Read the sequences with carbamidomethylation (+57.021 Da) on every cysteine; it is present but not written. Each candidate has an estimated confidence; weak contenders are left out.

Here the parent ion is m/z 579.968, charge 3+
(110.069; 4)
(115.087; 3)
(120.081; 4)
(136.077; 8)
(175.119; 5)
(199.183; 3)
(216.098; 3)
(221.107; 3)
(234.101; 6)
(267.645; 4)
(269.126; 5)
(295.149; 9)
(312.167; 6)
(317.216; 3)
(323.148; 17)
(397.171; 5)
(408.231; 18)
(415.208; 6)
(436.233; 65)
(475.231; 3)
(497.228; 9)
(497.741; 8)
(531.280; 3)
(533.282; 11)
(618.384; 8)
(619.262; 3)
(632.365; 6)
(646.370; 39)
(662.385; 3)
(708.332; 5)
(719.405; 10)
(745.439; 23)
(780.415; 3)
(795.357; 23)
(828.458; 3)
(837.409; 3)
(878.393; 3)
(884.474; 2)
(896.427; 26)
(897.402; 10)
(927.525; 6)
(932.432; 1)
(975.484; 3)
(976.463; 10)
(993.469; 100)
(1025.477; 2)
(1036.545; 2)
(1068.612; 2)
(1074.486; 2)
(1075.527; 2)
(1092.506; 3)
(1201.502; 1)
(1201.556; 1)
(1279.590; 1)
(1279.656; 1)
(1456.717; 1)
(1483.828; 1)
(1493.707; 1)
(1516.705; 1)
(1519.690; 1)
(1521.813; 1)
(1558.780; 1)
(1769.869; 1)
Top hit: HGGAIPIVPTSEFQER
Chance of being right: 99%
Modifications: none | Chemical formula: C77H120N22O24 | Theoretical neutral mass: 1736.8846 Da | Bond coverage: 9 of 15 | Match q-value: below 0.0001 | Measured neutral mass: 1736.882 Da | Residues whose order the peaks leave open: H1-A4, E12-E15
Identified fragments:
- imm. H, 110.069
- imm. F, 120.081
- y1, 175.119
- b3-H2O, 234.101
- b4, 323.148
- b5, 436.233
- y8++, 497.228
- b6, 533.282
- b7, 646.370
- y5, 708.332
- b8, 745.439
- y6, 795.357
- y7-H2O, 878.393
- y7, 896.427
- y8, 993.469
- y9-NH3, 1075.527

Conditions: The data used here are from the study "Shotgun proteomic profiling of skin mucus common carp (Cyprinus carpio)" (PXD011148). Source organism: Cyprinus carpio. Recorded for this sample: material: skin mucus; treatment: Ichthyophthirius multifiliis exposure by cohabitation; time: 9 days post-exposure; group: exposed 9 days. The peptides result from digestion with trypsin. For these measurements the instrument was TripleTOF 5600.